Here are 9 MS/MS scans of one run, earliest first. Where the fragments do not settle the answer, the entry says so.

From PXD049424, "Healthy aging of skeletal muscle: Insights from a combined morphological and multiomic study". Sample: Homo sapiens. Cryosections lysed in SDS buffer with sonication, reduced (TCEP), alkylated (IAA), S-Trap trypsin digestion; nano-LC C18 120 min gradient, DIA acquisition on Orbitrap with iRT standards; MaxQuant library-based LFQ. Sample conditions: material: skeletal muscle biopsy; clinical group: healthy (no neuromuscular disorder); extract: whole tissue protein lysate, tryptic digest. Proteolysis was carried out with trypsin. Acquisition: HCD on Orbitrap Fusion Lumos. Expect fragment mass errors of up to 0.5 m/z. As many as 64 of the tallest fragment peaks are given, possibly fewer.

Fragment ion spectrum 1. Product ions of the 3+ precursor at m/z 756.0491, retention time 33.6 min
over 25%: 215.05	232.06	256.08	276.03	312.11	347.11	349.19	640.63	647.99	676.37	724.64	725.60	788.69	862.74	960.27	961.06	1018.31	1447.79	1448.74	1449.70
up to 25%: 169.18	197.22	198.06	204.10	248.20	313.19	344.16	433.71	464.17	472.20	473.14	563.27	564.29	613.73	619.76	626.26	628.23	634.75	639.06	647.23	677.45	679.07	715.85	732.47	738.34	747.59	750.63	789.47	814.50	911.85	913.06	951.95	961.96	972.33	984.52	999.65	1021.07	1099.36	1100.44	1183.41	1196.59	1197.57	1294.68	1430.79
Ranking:
1. AC[Carbamidomethyl]DPVFKPGPPTN[Deamidated]AHIVDTTK | 50%
Fragment ions: {"a2": 204.10, "b2": 232.06, "y2": 248.20, "b3": 347.11, "y3": 349.19, "y4": 464.17, "y5": 563.27, "b12++ or y18-H2O+++": 634.75, "y12++": 647.99, "y6": 676.37, "y6 13C": 677.45, "y19+++": 679.07, "y14-H2O++": 715.85, "y14++": 724.64, "y20+++": 732.47, "y15++": 788.69, "y16++": 862.74, "y17++": 911.85, "y18++": 960.27, "b9": 972.33, "y19++": 1018.31, "y10": 1100.44, "y11": 1197.57, "y12": 1294.68, "y14": 1448.74, "y14 13C": 1449.70}

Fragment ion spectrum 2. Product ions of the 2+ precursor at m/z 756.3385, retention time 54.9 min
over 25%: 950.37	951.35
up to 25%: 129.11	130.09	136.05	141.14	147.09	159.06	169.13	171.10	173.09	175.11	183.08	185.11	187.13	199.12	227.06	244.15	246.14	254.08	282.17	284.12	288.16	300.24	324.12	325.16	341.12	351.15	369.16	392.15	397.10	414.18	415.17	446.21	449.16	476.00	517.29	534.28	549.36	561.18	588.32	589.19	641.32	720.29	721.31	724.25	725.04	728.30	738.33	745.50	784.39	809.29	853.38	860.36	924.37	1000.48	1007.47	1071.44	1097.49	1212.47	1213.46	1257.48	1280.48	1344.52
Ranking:
1. EGLDFPEYDGVDR | 99%
Protein: Calsequestrin-1 (CASQ1, P31415); Protein positions: 36-48; Species: Homo sapiens
Fragment ions: {"Imm-Y": 136.05, "a2": 159.06, "b2-H2O": 169.13, "y1": 175.11, "b2": 187.13, "b3-H2O": 282.17, "b3": 300.24, "b4-H2O": 397.10, "b4": 415.17, "y4": 446.21, "a5": 534.28, "y9++": 549.36, "y5": 561.18, "b6-H2O": 641.32, "y6": 724.25, "y7": 853.38, "y8": 950.37, "y9": 1097.49, "y10": 1212.47, "y10 13C": 1213.46}

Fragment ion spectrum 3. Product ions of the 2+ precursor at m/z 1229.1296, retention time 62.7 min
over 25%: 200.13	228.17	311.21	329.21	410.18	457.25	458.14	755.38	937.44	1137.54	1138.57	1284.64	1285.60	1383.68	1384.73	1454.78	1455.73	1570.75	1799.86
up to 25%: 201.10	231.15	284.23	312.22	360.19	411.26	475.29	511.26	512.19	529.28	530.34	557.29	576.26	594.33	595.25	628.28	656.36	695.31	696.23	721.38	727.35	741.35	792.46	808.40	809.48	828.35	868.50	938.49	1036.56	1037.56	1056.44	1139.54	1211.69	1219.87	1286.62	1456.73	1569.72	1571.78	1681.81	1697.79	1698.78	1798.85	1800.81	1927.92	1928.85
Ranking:
1. NLTVTETQ[Deamidated]DAVFTVELTHPNVK | 55%
2. NLTVTETQDAVFTVELTHPNVK picked at isotope +1 | 5%
Deamidation and a 13C precursor both add about 1 Da.
Fragment ions, assuming the first: {"a2": 200.13, "b2": 228.17, "b3-H2O": 311.21, "b3": 329.21, "y3": 360.19, "b4-H2O": 410.18, "y4": 457.25, "y4 13C": 458.14, "b5-H2O": 511.26, "b5": 529.28, "y5-H2O": 576.26, "y5": 594.33, "y6": 695.31, "y6 13C": 696.23, "b7-H2O": 741.35, "y7": 808.40, "y8": 937.44, "y9": 1036.56, "y9 13C": 1037.56, "b10-H2O": 1056.44, "y10": 1137.54, "y10 13C": 1138.57, "y11": 1284.64, "y11 13C": 1285.60, "y12": 1383.68, "y12 13C": 1384.73, "y13": 1454.78, "y13 13C": 1455.73, "y14": 1569.72, "y15-NH3": 1681.81, "y15": 1698.78, "y16": 1799.86, "y16 13C": 1800.81}

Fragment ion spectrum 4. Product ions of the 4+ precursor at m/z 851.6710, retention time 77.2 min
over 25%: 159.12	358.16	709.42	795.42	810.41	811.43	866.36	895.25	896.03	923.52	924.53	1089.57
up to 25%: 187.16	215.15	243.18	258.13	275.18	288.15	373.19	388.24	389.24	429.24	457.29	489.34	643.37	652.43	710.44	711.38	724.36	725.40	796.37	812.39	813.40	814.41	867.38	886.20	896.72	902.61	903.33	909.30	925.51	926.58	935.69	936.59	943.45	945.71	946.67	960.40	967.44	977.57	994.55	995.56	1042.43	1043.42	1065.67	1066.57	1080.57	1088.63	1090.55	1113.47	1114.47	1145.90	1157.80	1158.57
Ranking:
1. IEDVWGENVALTWTPPKDDGN[Deamidated]AAITGYTIQK | 75%
Fragment ions: {"Imm-W": 159.12, "a2": 215.15, "b2": 243.18, "y2-NH3": 258.13, "y2": 275.18, "b3": 358.16, "y3": 388.24, "a4": 429.24, "b4": 457.29, "y4": 489.34, "b5": 643.37, "y5": 652.43, "y6": 709.42, "y6 13C": 710.44, "y7": 810.41, "y7 13C": 811.43, "y17++": 895.25, "y8": 923.52, "y8 13C": 924.53, "b8": 943.45, "y9-NH3": 977.57, "y9": 994.55, "y9 13C": 995.56, "b9": 1042.43, "b9 13C": 1043.42, "y10": 1065.67, "y10 13C": 1066.57, "y20++": 1089.57, "b10": 1113.47, "b10 13C": 1114.47}

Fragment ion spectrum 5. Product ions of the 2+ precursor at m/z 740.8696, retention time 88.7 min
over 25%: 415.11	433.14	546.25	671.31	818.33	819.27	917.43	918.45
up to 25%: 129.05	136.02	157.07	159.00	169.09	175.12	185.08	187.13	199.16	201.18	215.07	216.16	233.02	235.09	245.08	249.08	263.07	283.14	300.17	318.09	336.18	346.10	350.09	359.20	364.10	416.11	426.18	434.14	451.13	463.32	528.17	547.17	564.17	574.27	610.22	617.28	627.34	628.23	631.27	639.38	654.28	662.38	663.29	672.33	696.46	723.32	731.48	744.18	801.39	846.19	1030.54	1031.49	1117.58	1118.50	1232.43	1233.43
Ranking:
1. [Formyl]-SFTSLVFPNGVER | 80%
2. S[Formyl]FTSLVFPNGVER | 5%
The doubt is over which residue is modified.
Protein: Titin (TTN, Q8WZ42); Protein positions: 32008-32020; Species: Homo sapiens
Fragment ions, assuming the first: {"y1-H2O": 157.07, "y1": 175.12, "a2": 235.09, "b2-H2O": 245.08, "b2": 263.07, "b3-H2O": 346.10, "b3": 364.10, "b4-H2O": 433.14, "b4-H2O 13C": 434.14, "b4": 451.13, "b5-H2O": 546.25, "b5-H2O 13C": 547.17, "b5": 564.17, "y5": 574.27, "y6-NH3": 654.28, "b6": 663.29, "y6": 671.31, "y6 13C": 672.33, "y7-NH3": 801.39, "y7": 818.33, "y7 13C": 819.27, "y8": 917.43, "y8 13C": 918.45, "y9": 1030.54, "y9 13C": 1031.49, "y10": 1117.58, "y10 13C": 1118.50}

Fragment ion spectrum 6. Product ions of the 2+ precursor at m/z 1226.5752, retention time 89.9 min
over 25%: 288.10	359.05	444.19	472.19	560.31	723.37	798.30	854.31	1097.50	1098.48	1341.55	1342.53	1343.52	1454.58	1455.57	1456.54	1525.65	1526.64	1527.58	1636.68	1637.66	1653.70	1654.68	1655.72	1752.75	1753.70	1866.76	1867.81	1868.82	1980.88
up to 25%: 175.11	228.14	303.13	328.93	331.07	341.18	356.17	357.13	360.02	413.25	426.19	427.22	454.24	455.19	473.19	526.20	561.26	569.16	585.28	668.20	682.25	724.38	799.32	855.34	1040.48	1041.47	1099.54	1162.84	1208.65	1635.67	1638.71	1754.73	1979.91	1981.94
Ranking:
1. DGDAIIN[Deamidated]VQAIDEGWMYGTVQR | 60%
2. DGDAIINVQ[Deamidated]AIDEGWMYGTVQR | 25%
3. DGDAIINVQAIDEGWMYGTVQR picked at isotope +1 | 5%
Protein: Nebulin (NEB, P20929); Protein positions: 8489-8510; Species: Homo sapiens
Fragment ions, assuming the first: {"y1": 175.11, "b3": 288.10, "y2": 303.13, "a4": 331.07, "b4-H2O": 341.18, "b4": 359.05, "b4 13C": 360.02, "a5": 444.19, "b5-H2O": 454.24, "b5": 472.19, "b5 13C": 473.19, "y5": 560.31, "y5 13C": 561.26, "b6": 585.28, "b7-H2O": 682.25, "y6": 723.37, "y6 13C": 724.38, "b8": 799.32, "y7": 854.31, "y7 13C": 855.34, "y8": 1040.48, "y9": 1097.50, "y9 13C": 1098.48, "b12-H2O or y10-H2O": 1208.65, "y11": 1341.55, "y11 13C": 1342.53, "y12": 1454.58, "y13": 1525.65, "y13 13C": 1526.64, "y14-H2O": 1635.67, "y14-NH3": 1636.68, "y14-NH3 13C": 1637.66, "y14": 1653.70, "y14 13C": 1654.68, "y15": 1752.75, "y16": 1867.81, "y16 13C": 1868.82, "y17": 1980.88, "y17 13C": 1981.94}

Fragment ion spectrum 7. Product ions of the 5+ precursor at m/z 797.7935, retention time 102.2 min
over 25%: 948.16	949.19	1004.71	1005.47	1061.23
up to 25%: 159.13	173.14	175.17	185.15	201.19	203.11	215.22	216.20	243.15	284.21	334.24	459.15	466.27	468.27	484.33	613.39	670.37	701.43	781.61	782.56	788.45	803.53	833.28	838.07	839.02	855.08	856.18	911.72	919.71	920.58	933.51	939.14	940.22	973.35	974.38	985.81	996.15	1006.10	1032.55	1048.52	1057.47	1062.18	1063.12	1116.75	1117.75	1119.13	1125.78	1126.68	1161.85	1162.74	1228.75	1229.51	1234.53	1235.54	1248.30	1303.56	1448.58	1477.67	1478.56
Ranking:
1. TTVSLEWSKPVFDGGMEIIGYIIEM[Oxidation]CKADLGDWHK | 90%
Protein: Titin (TTN, Q8WZ42); Protein positions: 29195-29229; Species: Homo sapiens
Fragment ions: {"Imm-W": 159.13, "a2": 175.17, "b2-H2O": 185.15, "b2": 203.11, "y2": 284.21, "b5-H2O": 484.33, "b6-H2O": 613.39, "y13++": 781.61, "y14++": 838.07, "y15++ or y24+++": 919.71, "y16++": 948.16, "y17++": 1004.71, "b9": 1032.55, "y18++": 1061.23, "y19++": 1125.78, "y22++": 1248.30, "y12": 1448.58, "y26++": 1477.67}

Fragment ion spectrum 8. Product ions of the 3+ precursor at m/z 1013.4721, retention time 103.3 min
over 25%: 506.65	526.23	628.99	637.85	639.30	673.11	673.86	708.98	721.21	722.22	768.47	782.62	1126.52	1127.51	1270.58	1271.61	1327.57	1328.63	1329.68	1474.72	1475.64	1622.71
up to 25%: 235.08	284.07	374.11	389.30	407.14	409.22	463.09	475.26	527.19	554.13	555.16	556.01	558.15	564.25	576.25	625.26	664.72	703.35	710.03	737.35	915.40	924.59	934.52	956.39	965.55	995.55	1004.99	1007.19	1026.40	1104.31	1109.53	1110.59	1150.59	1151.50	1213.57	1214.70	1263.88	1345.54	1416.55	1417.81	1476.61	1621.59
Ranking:
1. YTFHGDPHATFAAFFGGSNPFEIFFGR picked at isotope +1 | 70%
2. YTFHGDPHATFAAFFGGSN[Deamidated]PFEIFFGR | 15%
Deamidation and a 13C precursor both add about 1 Da.
Protein: DnaJ homolog subfamily B member 4 (DNAJB4, Q9UDY4); Protein positions: 88-114; Species: Homo sapiens
Fragment ions, assuming the first: {"y8++": 506.65, "y4": 526.23, "y4 13C": 527.19, "b10++ or y9++": 564.25, "b11++": 637.85, "y5": 639.30, "b12++": 673.11, "b13++": 708.98, "b6": 721.21, "b6 13C": 722.22, "y6": 768.47, "b14++": 782.62, "y7": 915.40, "b18++ or y17++": 956.39, "y8-NH3": 995.55, "b9": 1026.40, "y9-NH3 or b10-H2O": 1109.53, "y20++": 1110.59, "y9": 1126.52, "y10": 1213.57, "y11": 1270.58, "y11 13C": 1271.61, "y12": 1327.57, "y12 13C": 1328.63, "b12": 1345.54, "b13": 1416.55, "y13": 1474.72, "y13 13C": 1475.64, "y14": 1621.59, "y14 13C": 1622.71}

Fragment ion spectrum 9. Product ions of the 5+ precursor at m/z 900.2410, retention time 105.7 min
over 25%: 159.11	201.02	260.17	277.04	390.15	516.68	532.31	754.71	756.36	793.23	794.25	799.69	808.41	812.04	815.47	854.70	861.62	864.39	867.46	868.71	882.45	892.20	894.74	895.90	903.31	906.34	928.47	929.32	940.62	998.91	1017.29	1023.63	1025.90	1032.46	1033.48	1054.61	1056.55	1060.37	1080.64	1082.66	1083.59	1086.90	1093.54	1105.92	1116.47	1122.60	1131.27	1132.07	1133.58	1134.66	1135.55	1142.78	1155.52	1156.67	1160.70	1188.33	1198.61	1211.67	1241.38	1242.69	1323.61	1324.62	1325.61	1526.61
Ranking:
1. LRPEEMFETWEDDLNGIHIVAFAEKSDPDGYEFLEILK picked at isotope +1 | 75%
2. LRPEEMFETWEDDLN[Deamidated]GIHIVAFAEKSDPDGYEFLEILK | 15%
Deamidation and a 13C precursor both add about 1 Da.
Protein: Calsequestrin-2 (CASQ2, O14958); Protein positions: 252-289; Species: Homo sapiens
Fragment ions, assuming the first: {"Imm-W": 159.11, "y2": 260.17, "b8++": 516.68, "b6": 756.36, "y23+++": 864.39, "b7": 903.31, "b8": 1032.46, "y8": 1054.61, "y9-H2O": 1093.54, "b9": 1133.58, "y20++": 1142.78, "y30+++ or b19-NH3++": 1155.52, "y31+++": 1198.61, "y11": 1323.61, "y11 13C": 1324.62}